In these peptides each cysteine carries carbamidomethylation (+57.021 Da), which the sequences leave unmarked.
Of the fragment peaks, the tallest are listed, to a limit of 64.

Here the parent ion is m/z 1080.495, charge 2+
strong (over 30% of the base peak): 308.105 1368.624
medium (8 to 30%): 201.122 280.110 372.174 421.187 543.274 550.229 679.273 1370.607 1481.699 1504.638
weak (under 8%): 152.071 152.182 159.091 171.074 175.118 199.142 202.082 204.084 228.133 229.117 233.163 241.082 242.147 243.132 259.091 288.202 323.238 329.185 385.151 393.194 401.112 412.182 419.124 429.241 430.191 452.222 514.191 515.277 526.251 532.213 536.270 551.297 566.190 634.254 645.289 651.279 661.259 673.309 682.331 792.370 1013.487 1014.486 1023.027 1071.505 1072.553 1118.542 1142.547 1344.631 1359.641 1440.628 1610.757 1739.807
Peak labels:
* 1368.62 = y11
* 308.11 = b2
* 679.27 = b5
* 421.19 = b3
* 280.11 = a2
* 372.17 = internal IEE
* 550.23 = b4
* 1481.70 = y12
* 175.12 = y1
* 243.13 = internal IE
* 393.19 = a3
* 682.33 = y5
* 661.26 = b5-H2O
* 651.28 = a5
* 551.30 = y4
* 452.22 = y3
* 532.21 = b4-H2O
* 259.09 = internal EE
* 1739.81 = y14
* 1013.49 = y8
* 1610.76 = y13
* 241.08 = internal EE-H2O
Candidate: CFIEEIPEETMVMVNYR - 99%
Elemental formula: C94H146N22O30S3 | Matched intensity: 67% | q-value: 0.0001

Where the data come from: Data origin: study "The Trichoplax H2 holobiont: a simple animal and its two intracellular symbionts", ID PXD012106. Sample from Trichoplax sp. H2. Conditions of this sample: material: whole animals. Protease: trypsin. The mass spectrometer used was Q Exactive, with HCD as the fragmentation method.